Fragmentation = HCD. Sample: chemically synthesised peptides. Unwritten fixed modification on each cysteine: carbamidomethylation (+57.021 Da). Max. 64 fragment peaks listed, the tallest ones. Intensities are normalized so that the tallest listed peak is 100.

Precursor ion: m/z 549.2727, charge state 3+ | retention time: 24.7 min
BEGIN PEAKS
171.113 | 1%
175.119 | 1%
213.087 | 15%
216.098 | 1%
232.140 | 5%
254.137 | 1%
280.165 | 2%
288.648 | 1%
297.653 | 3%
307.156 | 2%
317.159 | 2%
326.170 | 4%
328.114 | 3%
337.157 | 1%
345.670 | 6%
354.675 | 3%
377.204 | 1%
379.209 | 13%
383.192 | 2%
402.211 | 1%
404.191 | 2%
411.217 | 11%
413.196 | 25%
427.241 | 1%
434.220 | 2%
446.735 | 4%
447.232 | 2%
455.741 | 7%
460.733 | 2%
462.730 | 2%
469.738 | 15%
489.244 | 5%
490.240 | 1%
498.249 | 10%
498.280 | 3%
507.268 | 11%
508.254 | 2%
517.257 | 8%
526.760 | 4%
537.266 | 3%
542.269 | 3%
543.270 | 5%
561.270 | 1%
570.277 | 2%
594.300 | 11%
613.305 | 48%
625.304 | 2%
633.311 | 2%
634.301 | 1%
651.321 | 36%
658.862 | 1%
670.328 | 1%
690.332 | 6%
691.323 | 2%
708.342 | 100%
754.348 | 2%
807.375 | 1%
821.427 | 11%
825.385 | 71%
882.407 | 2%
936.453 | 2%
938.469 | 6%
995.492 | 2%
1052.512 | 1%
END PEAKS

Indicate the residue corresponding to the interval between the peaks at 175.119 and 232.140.
Peak-to-peak difference 57.021; matches glycine (G), residue mass 57.021.

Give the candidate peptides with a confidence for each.
AGARAADPDLGGSQFGR [near certain, 99%]

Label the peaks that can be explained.
171.11 int. LG, 175.12 y1, 213.09 int. DP, 216.10 int. SQ, 232.14 y2, 254.14 y4++, 288.65 y5-H2O++, 297.65 y5++, 307.16 b7++, 317.16 y6-H2O++, 326.17 int. PDL, 328.11 int. DPD, 345.67 y7-H2O++, 354.68 y7++, 379.21 y3, 383.19 int. PDLG, 402.21 y8-H2O++, 404.19 b9-H2O++, 411.22 y8++, 413.20 b9++, 427.24 b5, 460.73 b10-H2O++, 469.74 b10++, 489.24 b11-H2O++, 490.24 y4-NH3, 498.25 b11++, 498.28 b6, 507.27 y4, 508.25 y10-H2O++, 517.26 y10++, 526.76 b12++, 543.27 p-H2O+++, 561.27 b13-H2O++, 570.28 b13++, 594.30 y5, 613.31 b7, 625.30 b14-H2O++, 633.31 y6-H2O, 634.30 b14++, 651.32 y6, 690.33 y7-H2O, 691.32 y7-NH3, 708.34 y7, 807.38 b9-H2O, 821.43 y8, 825.39 b9, 936.45 y9, 938.47 b10, 995.49 b11, 1052.51 b12